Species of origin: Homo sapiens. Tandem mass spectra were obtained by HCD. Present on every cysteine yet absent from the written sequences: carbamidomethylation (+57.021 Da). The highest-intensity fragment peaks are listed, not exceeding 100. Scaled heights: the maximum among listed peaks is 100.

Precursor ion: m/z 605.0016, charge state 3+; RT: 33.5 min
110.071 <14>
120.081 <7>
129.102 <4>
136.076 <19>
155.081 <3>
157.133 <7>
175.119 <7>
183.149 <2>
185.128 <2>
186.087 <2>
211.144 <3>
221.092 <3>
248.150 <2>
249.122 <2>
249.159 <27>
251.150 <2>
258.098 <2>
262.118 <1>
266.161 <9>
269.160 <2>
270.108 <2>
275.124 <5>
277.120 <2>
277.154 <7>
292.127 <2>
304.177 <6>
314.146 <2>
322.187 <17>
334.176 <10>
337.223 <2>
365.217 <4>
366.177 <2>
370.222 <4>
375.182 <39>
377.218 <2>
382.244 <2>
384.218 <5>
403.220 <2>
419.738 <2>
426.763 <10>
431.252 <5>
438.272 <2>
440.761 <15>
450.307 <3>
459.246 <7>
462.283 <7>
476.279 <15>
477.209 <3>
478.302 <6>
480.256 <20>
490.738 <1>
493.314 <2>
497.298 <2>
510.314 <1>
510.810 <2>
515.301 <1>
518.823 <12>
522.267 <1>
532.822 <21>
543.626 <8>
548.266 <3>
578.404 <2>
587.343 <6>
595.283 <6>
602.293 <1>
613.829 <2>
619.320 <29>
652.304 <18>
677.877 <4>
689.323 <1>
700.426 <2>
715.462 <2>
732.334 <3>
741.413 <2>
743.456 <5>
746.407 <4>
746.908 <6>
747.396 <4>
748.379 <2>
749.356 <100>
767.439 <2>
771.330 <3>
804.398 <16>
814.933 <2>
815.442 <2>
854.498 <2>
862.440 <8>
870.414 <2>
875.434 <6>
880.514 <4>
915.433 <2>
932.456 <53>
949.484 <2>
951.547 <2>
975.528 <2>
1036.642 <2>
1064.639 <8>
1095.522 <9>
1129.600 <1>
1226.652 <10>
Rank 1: ALHHKPGPLLPGDSAFR (near certain)
Modified residues: none
Calculated monoisotopic mass: 1811.9795 Da
Intensity explained: 56%
Protein: DNA polymerase subunit gamma-2 (POLG2, Q9UHN1)
Position in protein: 130-146
Precursor neutral mass: 1811.983 Da
Fragment assignments: {"110.071": "immonium H", "120.081": "immonium F", "155.081": "internal-PG", "157.133": "a(2)", "175.119": "y(1)", "183.149": "internal-PL-28", "185.128": "b(2)", "211.144": "internal-PL", "251.150": "internal-LH", "266.161": "internal-HK", "270.108": "internal-PGD", "275.124": "internal-HH", "304.177": "b(3)-18", "322.187": "b(3)", "365.217": "internal-PGPL", "366.177": "y(7)-18^2", "375.182": "y(7)^2", "403.220": "internal-HHK", "419.738": "b(8)^2", "431.252": "a(4)", "459.246": "b(4)", "476.279": "b(9)^2", "478.302": "internal-PGPLL", "480.256": "y(4)", "532.822": "b(10)^2", "543.626": "y(15)^3", "587.343": "b(5)", "595.283": "y(5)", "613.829": "y(12)^2", "652.304": "y(6)", "677.877": "y(13)^2", "732.334": "y(7)-17", "741.413": "b(7)", "746.407": "b(15)^2", "746.908": "b(15)^2 M+1", "749.356": "y(7)", "814.933": "y(15)^2", "815.442": "y(15)^2 M+1", "862.440": "y(8)", "951.547": "b(9)", "975.528": "y(9)", "1036.642": "a(10)", "1064.639": "b(10)", "1129.600": "y(11)", "1226.652": "y(12)"}
Apparently also in the isolation window: IYGAGQPFAER [z=2] - b(2) 277.154, b(3) 334.176, y(4) 522.267, y(5) 619.320, y(7) 804.398, y(8) 875.434, y(9) 932.456, y(10) 1095.522